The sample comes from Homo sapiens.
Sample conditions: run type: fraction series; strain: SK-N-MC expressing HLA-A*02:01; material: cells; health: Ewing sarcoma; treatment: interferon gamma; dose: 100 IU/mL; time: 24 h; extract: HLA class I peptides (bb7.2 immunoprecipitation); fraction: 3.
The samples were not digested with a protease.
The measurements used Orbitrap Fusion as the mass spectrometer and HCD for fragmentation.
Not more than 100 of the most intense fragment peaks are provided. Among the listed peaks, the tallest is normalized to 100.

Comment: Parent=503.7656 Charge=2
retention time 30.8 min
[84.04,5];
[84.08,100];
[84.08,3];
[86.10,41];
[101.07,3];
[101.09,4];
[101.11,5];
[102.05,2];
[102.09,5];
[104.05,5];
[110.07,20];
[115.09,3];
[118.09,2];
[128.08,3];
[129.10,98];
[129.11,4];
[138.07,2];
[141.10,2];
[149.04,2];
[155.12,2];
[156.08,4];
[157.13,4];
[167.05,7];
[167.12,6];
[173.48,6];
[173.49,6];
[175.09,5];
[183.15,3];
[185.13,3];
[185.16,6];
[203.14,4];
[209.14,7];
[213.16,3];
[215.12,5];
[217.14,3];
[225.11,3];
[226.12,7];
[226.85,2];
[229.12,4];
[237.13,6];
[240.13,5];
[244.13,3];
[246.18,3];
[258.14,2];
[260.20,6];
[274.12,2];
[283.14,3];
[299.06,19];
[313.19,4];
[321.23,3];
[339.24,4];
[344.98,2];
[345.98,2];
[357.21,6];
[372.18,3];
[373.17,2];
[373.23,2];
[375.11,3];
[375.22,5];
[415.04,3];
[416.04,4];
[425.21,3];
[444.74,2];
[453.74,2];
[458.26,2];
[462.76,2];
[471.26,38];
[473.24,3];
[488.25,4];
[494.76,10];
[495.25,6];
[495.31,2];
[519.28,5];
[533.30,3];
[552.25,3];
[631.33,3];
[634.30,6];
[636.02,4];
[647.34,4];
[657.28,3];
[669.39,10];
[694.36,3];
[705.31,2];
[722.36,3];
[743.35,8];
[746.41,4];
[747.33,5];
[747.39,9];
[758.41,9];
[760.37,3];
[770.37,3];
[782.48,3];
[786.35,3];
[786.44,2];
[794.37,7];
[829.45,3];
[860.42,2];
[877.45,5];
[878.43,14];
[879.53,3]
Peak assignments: [(84.08, "immonium K-NH3"), (86.10, "immonium L/I"), (101.11, "a1"), (104.05, "immonium M"), (260.20, "y2"), (357.21, "y3-H2O"), (373.23, "b3"), (375.22, "y3"), (488.25, "b4"), (494.76, "p-H2O++"), (495.25, "p-NH3++"), (519.28, "y5"), (634.30, "y6"), (747.33, "b7"), (747.39, "y7"), (860.42, "y8-H2O"), (878.43, "y8")]
Rank 1: KMIDSGDKL
Chance of being right: 99%
Modified residues: none; Formula: C42H75N11O15S; Precursor mass error: +0.2 ppm; Matched intensity: 33%; Backbone bonds with an ion: 6 of 8; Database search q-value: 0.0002; From protein: DNA/RNA-binding protein KIN17 (KIN, O60870); Protein positions: 317-325; Taxon: Homo sapiens; Neutral mass: 1005.517 Da; Residues the ladder does not order: S5-G6, K8-L9